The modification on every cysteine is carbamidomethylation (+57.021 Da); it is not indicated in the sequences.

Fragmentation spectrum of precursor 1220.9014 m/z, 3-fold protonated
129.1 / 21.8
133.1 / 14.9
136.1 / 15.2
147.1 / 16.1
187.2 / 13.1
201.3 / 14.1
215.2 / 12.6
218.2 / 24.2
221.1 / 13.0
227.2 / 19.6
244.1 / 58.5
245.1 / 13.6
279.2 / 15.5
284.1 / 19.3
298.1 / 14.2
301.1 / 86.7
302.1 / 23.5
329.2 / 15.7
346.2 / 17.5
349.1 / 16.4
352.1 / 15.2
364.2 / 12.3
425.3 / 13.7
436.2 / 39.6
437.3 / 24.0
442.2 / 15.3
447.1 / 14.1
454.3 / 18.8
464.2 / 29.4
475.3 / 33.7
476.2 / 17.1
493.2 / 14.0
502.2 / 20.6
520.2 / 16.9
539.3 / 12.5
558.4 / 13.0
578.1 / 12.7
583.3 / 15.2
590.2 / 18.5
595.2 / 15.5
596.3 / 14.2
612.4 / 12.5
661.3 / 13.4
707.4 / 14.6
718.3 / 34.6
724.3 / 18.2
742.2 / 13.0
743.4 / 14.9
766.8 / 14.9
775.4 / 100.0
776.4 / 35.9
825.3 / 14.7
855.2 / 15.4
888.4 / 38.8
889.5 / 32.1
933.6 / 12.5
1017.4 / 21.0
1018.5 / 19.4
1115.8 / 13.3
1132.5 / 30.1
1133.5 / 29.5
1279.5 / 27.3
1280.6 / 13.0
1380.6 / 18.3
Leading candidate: DQGYMFITGPDVIKDVTGEDVTFDELGGADEQAK (high, 99%)
Modifications: none; Calculated monoisotopic mass: 3659.6825 Da; Mass error: -0.0 ppm; Matched intensity: 58%; Protein match: Propionyl-CoA carboxylase beta chain (MSMEG_6391, A0R616); Location: 186-219; Species: Mycolicibacterium smegmatis; Residues whose order the peaks leave open: D1-Q2, F6-I7, T8-V21
Peak assignments:
775.4  y8
301.1  b3
244.1  b2
436.2  a4
888.4  y9
776.4  y8 iso1
718.3  y7
475.3  y4
1132.5  y11
464.2  b4
1279.5  y12
218.2  y2
129.1  y1-H2O
1017.4  y10
284.1  b3-NH3
590.2  y5
1380.6  y13
724.3  b6-H2O
346.2  y3
147.1  y1
329.2  y3-NH3
595.2  b5
855.2  b7
136.1  Imm-Y
447.1  b4-NH3
661.3  y6
1280.6  y12 iso1
742.2  b6 or y21+++

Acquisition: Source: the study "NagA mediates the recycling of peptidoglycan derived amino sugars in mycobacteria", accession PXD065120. organism=Mycolicibacterium smegmatis. Conditions of this sample: material: whole cells; medium: Middlebrook 7H9; time: mid-exponential phase (OD600 0.8); genotype: nagA deletion mutant. Proteins were subjected to digestion with trypsin. What were the spectra measured on? Orbitrap Fusion. Low-resolution MS/MS; allow 0.5 m/z on fragment masses.